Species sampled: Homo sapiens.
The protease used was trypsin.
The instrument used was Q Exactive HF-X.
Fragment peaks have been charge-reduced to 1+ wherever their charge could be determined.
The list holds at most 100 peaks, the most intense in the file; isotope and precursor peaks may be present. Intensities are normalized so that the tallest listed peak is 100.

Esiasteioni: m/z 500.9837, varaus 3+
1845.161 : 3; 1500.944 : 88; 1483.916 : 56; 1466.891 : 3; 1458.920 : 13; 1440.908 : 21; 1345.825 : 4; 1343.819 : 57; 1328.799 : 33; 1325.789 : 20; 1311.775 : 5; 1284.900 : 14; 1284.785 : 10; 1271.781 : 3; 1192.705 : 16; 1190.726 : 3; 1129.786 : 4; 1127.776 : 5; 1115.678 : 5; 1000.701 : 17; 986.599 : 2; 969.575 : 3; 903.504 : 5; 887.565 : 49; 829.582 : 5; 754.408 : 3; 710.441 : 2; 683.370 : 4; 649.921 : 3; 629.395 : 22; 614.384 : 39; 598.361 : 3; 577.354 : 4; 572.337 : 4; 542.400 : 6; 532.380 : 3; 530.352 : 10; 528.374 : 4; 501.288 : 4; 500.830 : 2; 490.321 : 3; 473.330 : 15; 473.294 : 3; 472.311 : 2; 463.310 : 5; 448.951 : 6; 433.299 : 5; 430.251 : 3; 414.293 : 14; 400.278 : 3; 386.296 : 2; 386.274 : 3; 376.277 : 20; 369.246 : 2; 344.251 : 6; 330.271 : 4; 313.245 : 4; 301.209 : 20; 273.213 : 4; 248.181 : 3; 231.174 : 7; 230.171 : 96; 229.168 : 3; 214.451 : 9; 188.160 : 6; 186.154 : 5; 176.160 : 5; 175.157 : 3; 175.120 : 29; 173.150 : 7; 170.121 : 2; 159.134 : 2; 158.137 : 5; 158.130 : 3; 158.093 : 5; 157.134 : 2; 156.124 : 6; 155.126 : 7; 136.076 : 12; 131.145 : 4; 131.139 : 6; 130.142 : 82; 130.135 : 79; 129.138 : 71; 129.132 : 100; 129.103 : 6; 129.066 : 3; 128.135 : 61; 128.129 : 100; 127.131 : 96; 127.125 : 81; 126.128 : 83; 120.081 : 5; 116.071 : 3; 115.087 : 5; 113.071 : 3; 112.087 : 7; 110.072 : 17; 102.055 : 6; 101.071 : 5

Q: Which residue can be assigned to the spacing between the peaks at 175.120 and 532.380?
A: With a residue mass of 357.258, lysine (K) with a TMT 6/10/11-plex tag matches the gap of 357.260.

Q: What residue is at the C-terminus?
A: Arginine (R).

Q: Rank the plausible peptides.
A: [TMT6plex]-RLDIQNK[TMT6plex]R
Confidence: high

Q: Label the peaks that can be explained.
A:
imm Q: 101.071
imm R-NH3: 112.087
reporter ion: 126.128
reporter ion: 127.125
reporter ion: 127.131
reporter ion: 128.129
reporter ion: 128.135
reporter ion: 129.132
reporter ion: 129.138
reporter ion: 130.135
reporter ion: 130.142
reporter ion: 131.139
reporter ion: 131.145
y1-NH3+: 158.093
y1+: 175.120
intact tag: 230.171
intact tag M+1: 231.174
b1+: 386.274
y2+: 532.380
b3+: 614.384
y3-NH3+: 629.395
b4-NH3+: 710.441
y5+: 887.565
b6+: 969.575
y7+: 1115.678
p+: 1500.944